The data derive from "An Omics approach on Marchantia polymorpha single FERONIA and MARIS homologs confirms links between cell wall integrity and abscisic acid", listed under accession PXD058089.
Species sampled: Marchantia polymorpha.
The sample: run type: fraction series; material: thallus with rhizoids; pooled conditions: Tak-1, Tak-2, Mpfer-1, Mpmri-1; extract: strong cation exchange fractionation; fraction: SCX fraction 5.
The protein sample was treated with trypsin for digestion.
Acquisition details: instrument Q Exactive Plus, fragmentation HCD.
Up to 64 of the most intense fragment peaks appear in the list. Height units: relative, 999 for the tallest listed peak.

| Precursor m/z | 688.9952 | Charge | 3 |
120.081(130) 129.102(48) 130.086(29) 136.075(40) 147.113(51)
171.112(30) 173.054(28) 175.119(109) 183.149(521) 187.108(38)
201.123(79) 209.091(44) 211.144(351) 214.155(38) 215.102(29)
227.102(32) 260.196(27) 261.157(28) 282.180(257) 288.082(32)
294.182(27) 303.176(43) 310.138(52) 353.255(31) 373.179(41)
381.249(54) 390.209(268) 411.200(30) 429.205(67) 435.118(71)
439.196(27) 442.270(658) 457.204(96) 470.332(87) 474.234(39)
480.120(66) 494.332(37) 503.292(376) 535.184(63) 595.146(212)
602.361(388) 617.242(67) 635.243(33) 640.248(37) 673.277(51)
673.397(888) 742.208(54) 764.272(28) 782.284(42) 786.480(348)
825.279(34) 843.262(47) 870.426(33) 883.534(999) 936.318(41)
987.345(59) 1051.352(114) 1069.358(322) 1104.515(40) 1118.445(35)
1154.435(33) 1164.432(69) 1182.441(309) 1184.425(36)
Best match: EPTFC(+57.02)M(+15.99)GDDIPLAVLSQR - 0.99
PTMs: carbamidomethylation on C5 and oxidation on M6 | Theoretical neutral mass: 2063.9656 Da | Error: -0.9 ppm | Share of listed intensity explained: 84% | Cleavages seen: 12 of 17 | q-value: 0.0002 | Taxon: Marchantia polymorpha | Observed mass: 2063.964 Da
Assigned peaks:
175.12  y_1 +R
303.18  y_2 +Q
390.21  y_3 +S
503.29  y_4 +L
602.36  y_5 +V
673.40  y_6 +A
786.48  y_7 +L
883.53  y_8 +P
442.27  y_8^2
227.10  b_2 +EP
635.24  b_5 +TFC(+57.02)
782.28  b_6 +M(+15.99)
1069.36  b_9 +GDD
1182.44  b_10 +I
373.18  y_3-NH3
209.09  b_2-H2O
310.14  b_3-H2O
457.20  b_4-H2O
617.24  b_5-H2O
764.27  b_6-H2O
936.32  b_8-H2O
1051.35  b_9-H2O
1118.45  b_10-CH4SO
1164.43  b_10-H2O
171.11  int. AV
173.05  int. GD
183.15  int. IP-CO
201.12  int. LS
211.14  int. IP
282.18  int. PLA
288.08  int. GDD
381.25  int. PLAV
435.12  int. M(+15.99)GDD
480.12  int. C(+57.02)M(+15.99)GD
494.33  int. PLAVL
120.08  immonium F